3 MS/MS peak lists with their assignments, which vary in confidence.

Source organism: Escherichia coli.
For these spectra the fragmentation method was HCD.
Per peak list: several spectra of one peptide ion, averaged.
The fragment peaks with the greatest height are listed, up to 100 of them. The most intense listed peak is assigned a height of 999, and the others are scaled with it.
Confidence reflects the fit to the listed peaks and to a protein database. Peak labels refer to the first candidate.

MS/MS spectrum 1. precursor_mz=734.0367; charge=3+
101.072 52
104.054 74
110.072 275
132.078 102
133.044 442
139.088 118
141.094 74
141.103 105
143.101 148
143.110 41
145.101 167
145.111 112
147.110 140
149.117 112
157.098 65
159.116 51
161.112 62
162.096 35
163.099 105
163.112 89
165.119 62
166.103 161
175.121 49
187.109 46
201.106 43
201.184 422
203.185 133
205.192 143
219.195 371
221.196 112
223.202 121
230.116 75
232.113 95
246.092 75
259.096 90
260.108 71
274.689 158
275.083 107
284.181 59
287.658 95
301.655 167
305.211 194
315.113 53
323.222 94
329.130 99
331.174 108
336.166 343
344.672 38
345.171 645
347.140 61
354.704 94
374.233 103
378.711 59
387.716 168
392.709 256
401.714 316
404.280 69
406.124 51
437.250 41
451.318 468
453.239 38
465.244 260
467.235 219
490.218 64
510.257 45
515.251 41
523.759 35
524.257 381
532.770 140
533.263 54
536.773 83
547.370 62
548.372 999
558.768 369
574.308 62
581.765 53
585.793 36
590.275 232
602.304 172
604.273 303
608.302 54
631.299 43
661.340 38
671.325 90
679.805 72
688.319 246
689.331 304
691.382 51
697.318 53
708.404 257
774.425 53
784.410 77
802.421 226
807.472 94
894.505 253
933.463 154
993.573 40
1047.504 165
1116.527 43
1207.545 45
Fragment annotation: 451.318 [y1], 548.372 [y2], 274.689 [y2++], 708.404 [y3], 354.704 [y3++], 807.472 [y4], 894.505 [y5], 993.573 [y6], 465.244 [b1], 602.304 [b2], 301.655 [b2++], 689.331 [b3], 345.171 [b3++], 802.421 [b4], 401.714 [b4++], 933.463 [b5], 467.235 [b5++], 1047.504 [b6], 524.257 [b6++], 1207.545 [b7], 604.273 [b7++], 697.318 [b9++], 691.382 [y3-NH3], 671.325 [b3-H2O], 336.166 [b3-H2O++], 784.410 [b4-H2O], 392.709 [b4-H2O++], 515.251 [b6-H2O++], 688.319 [b9-H2O++], 437.250 [a1], 574.308 [a2], 661.340 [a3], 774.425 [a4], 159.116 [int(VS-CO)], 187.109 [int(VS)], 232.113 [int(C[+57.0215]V-CO)], 246.092 [int(MN)], 260.108 [int(C[+57.0215]V)], 275.083 [int(NC[+57.0215])], 329.130 [int(C[+57.0215]VS-H2O)], 347.140 [int(C[+57.0215]VS)], 406.124 [int(MNC[+57.0215])], 104.054 [immonium M], 110.072 [immonium H], 133.044 [immonium C(cam)], 305.211 [intact tag]
Call: [+304.2054]-C[+57.0215]HSIMNC[+57.0215]VSVC[+57.0215]PK[+304.2054]
ID confidence: secure
Modifications: an iTRAQ 8-plex tag on the N-terminus, carbamidomethylation on C1, carbamidomethylation on C7, carbamidomethylation on C11 and an iTRAQ 8-plex tag on K13
Theoretical neutral mass: 2199.0882 Da
Taxon: Escherichia coli
Order taken from the database: none

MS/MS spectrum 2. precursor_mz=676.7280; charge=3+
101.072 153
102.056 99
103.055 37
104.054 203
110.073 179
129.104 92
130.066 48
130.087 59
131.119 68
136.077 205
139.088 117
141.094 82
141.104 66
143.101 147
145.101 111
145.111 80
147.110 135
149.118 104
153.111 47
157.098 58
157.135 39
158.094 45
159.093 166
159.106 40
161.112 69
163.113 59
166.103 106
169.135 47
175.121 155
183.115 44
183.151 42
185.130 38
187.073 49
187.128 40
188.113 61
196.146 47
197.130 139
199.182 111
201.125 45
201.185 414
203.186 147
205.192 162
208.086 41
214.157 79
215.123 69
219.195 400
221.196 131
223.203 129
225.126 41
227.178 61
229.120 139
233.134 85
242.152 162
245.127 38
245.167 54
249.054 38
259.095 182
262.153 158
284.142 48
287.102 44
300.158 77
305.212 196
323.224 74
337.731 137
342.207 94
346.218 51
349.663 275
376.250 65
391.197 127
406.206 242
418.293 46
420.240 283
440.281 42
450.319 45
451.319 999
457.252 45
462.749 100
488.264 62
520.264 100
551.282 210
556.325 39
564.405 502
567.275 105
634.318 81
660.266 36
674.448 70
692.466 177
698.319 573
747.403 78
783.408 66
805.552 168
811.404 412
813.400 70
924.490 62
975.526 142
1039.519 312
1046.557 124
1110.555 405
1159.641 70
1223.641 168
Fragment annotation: 451.319 [y1], 564.405 [y2], 692.466 [y3], 805.552 [y4], 420.240 [b1], 551.282 [b2], 698.319 [b3], 811.404 [b4], 924.490 [b5], 1039.519 [b6], 1110.555 [b7], 1223.641 [b8], 674.448 [y3-H2O], 634.318 [b3-CH4SO], 747.403 [b4-CH4SO], 975.526 [b6-CH4SO], 1046.557 [b7-CH4SO], 1159.641 [b8-CH4SO], 783.408 [a4], 300.158 [int(LDA)], 342.207 [int(LLD)], 101.072 [immonium Q], 104.054 [immonium M], 305.212 [intact tag]
Call: [+304.2054]-DMM[+15.9949]LLDALIQLK[+304.2054]
ID confidence: uncertain
Alternatives: [+304.2054]-DM[+15.9949]MLLDALIQLK[+304.2054], uncertain
Too few site-determining ions to place the modification firmly.
Taxon: Escherichia coli

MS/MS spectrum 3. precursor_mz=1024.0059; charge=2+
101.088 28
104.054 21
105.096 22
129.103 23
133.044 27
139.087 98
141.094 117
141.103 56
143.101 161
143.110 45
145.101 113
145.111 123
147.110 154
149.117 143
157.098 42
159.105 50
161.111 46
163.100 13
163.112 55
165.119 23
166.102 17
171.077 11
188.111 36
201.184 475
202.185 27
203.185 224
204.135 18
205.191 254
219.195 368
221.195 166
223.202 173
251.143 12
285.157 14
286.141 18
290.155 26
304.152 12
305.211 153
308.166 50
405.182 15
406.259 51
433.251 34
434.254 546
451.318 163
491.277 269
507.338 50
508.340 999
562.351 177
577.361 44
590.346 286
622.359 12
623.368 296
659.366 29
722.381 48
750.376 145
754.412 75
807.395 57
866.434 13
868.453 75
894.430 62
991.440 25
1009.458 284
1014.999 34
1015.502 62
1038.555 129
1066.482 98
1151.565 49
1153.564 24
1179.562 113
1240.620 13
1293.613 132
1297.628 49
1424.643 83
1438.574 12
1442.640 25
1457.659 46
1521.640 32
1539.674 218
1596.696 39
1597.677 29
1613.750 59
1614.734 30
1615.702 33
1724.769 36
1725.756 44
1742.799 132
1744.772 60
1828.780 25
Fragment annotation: 451.318 [y1], 508.340 [y2], 623.368 [y3], 754.412 [y4], 868.453 [y5], 1038.555 [y7], 1240.620 [y9], 1297.628 [y10], 1457.659 [y11], 1613.750 [y13], 434.254 [b1], 491.277 [b2], 590.346 [b3], 750.376 [b4], 807.395 [b5], 894.430 [b6], 1009.458 [b7], 1066.482 [b8], 1179.562 [b9], 1293.613 [b10], 1424.643 [b11], 1539.674 [b12], 1596.696 [b13], 991.440 [b7-H2O], 406.259 [a1], 562.351 [a3], 722.381 [a4], 866.434 [a6], 1151.565 [a9], 1014.999 [parent-H2O++], 1015.502 [parent-NH3++], 129.103 [int(GV-CO)], 157.098 [int(GV)], 285.157 [int(GLN)], 286.141 [int(DGL)], 104.054 [immonium M], 133.044 [immonium C(cam)], 305.211 [intact tag], 1597.677 [b13 isotope], 1614.734 [y13 isotope]
Call: [+304.2054]-EGVC[+57.0215]GSDGLNMN[+0.9840]GK[+304.2054]
ID confidence: secure
Modifications: an iTRAQ 8-plex tag on the N-terminus, carbamidomethylation on C4, deamidation on N12 and an iTRAQ 8-plex tag on K14
Theoretical neutral mass: 2045.9971 Da
Taxon: Escherichia coli
Order taken from the database: none